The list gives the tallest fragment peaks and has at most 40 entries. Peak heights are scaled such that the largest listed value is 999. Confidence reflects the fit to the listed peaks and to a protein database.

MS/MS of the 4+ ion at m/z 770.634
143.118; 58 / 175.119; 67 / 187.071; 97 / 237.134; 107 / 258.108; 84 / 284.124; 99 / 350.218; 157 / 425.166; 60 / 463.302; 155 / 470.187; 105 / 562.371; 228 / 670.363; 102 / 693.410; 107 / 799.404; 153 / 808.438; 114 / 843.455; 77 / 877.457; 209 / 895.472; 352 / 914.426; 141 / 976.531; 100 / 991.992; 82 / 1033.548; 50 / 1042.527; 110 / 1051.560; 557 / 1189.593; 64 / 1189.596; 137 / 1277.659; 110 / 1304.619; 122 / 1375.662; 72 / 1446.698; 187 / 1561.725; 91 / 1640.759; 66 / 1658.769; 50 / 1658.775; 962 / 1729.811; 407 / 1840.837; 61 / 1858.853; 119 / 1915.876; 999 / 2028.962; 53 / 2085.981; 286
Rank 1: VHLIVMDSVGIGEAPDAADFKDEGSHTLR [fairly confident, 95%] or HVLIVMDSVGIGEAPDAADFKDEGSHTLR [doubtful, 5%]
The order of two neighbouring residues is in doubt.
PTMs: none
Calculated mass: 3078.5080 Da
Matched intensity: 93%
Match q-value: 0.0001
Protein: Phosphopentomutase (deoB, P63925)
Protein positions: 8-36
Protein's organism: Staphylococcus aureus
Neutral mass: 3078.507 Da
Residues the ladder does not order: V1-H2, G24-L28
Fragment ions (first sequence):
143.118; 58 [unassigned] / 175.119; 67 [y1] / 187.071; 97 [internal GE] / 237.134; 107 [b2] / 258.108; 84 [internal GEA] / 284.124; 99 [internal APD] / 350.218; 157 [b3] / 425.166; 60 [unassigned] / 463.302; 155 [b4] / 470.187; 105 [internal PDAAD] / 562.371; 228 [b5] / 670.363; 102 [y6] / 693.410; 107 [b6] / 799.404; 153 [y7] / 808.438; 114 [b7] / 843.455; 77 [unassigned] / 877.457; 209 [b8-18] / 895.472; 352 [b8] / 914.426; 141 [y8] / 976.531; 100 [b9-18] / 991.992; 82 [unassigned] / 1033.548; 50 [b10-18] / 1042.527; 110 [y9] / 1051.560; 557 [b10] / 1189.593; 64 [unassigned] / 1189.596; 137 [y10] / 1277.659; 110 [unassigned] / 1304.619; 122 [y11] / 1375.662; 72 [y12] / 1446.698; 187 [y13] / 1561.725; 91 [y14] / 1640.759; 66 [y15-18] / 1658.769; 50 [unassigned] / 1658.775; 962 [y15] / 1729.811; 407 [y16] / 1840.837; 61 [y17-18] / 1858.853; 119 [y17] / 1915.876; 999 [y18] / 2028.962; 53 [y19] / 2085.981; 286 [y20]

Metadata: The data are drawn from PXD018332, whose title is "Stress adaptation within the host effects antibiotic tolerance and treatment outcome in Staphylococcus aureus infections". The sample was sourced from Staphylococcus aureus. Conditions of this sample: extract: insoluble protein fraction, trypsin digest. The protease used was trypsin. The experiment used Q Exactive as its mass spectrometer.